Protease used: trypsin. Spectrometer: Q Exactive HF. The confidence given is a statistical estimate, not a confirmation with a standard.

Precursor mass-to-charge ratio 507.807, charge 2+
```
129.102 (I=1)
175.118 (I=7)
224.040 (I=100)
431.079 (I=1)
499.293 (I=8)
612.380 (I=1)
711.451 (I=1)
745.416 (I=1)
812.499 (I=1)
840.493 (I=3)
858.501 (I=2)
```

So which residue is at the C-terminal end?
Arginine, R.

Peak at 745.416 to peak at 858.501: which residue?
The step is 113.085; leucine or isoleucine (L/I) has residue mass 113.084 and matches it.

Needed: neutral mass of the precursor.
1013.599 Da, calculated as (m/z − 1.00728) × 2.

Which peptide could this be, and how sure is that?
RLQTIVER
Confidence: firm, 99%

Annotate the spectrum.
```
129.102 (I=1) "?"
175.118 (I=7) "y1"
224.040 (I=100) "?"
431.079 (I=1) "?"
499.293 (I=8) "b4"
612.380 (I=1) "b5"
711.451 (I=1) "b6"
745.416 (I=1) "y6"
812.499 (I=1) "a7"
840.493 (I=3) "b7"
858.501 (I=2) "y7"
```